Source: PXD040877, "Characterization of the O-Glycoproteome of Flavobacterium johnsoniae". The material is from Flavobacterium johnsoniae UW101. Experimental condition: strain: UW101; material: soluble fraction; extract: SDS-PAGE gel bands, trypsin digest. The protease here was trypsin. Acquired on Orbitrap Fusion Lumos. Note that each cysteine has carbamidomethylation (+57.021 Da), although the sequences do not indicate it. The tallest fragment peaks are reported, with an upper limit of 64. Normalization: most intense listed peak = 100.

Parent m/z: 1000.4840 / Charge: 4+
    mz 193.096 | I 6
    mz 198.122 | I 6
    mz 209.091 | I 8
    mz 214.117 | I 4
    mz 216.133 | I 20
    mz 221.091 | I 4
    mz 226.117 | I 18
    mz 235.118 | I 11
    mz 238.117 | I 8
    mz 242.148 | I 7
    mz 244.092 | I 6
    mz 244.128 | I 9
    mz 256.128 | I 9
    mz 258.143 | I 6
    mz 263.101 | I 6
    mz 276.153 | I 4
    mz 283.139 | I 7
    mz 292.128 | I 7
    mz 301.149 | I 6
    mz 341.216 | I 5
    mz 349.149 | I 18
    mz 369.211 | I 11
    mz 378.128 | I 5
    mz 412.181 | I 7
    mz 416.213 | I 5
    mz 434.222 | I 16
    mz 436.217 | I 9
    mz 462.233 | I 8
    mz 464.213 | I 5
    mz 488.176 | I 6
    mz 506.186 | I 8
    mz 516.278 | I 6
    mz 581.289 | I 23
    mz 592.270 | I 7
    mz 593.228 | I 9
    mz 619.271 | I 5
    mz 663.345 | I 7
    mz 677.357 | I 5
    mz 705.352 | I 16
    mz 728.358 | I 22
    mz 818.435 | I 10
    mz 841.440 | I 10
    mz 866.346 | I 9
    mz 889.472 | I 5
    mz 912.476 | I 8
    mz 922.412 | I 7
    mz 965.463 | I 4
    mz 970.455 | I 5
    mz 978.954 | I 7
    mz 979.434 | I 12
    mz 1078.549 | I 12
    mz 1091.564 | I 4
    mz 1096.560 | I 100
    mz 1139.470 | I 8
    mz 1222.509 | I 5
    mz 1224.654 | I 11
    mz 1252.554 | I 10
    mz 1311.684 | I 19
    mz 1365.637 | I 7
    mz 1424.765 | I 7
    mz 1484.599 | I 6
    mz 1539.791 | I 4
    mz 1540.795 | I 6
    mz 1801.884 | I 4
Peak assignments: {"y2 +EK": 276.153, "y4 +GT": 434.222, "y5 +F": 581.289, "y6 +F": 728.358, "y7 +L": 841.440, "y8 +A": 912.476, "y10 +PS": 1096.560, "y11 +K": 1224.654, "y12 +S": 1311.684, "y13 +I": 1424.765, "y14 +D": 1539.791, "y16 +DF": 1801.884, "b2 +DK": 244.128, "b3 +G": 301.149, "b4 +Y": 464.213, "b5 +Q": 592.270, "b6 +I": 705.352, "b7 +I": 818.435, "b8 +A": 889.472, "b10 +TT": 1091.564, "b12²⁺ +PH": 663.345, "b16²⁺": 922.412, "b17²⁺ +L": 978.954, "y2-H2O": 258.143, "y4-H2O": 416.213, "b2-H2O": 226.117, "b3-H2O": 283.139, "a2": 216.133, "a4": 436.217, "a6": 677.357, "internal-GY-CO": 193.096, "internal-GY": 221.091, "internal-PH": 235.118, "internal-PSA-H2O": 238.117, "internal-QI": 242.148, "internal-EN": 244.092, "internal-PSA": 256.128, "internal-DF": 263.101, "internal-YQ": 292.128, "internal-GYQ": 349.149, "internal-PSAL": 369.211, "internal-DFD": 378.128, "internal-GYQI": 462.233, "internal-QDFD": 506.186, "internal-PSALF": 516.278, "internal-PHEND": 593.228, "y14 M+1": 1540.795}
First choice: DKGYQIIATTPHENDCLIQDFDISKPSALFFGTEK [99%]
Modified residues: only the fixed ones; Formula: C179H272N44O58S; Calculated monoisotopic mass: 3997.9408 Da; Cleavages seen: 23 of 34; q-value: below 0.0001; Protein: tRNA (guanosine(18)-2'-O)-methyltransferase (trmH, A5F9W1); Location: 101-135; Taxon: Flavobacterium johnsoniae; Neutral mass: 3997.907 Da; Residues whose order the peaks leave open: D1-K2, P11-H12, E13-C16, I18-Q19, D20-F21, P26-S27, G32-T33, E34-K35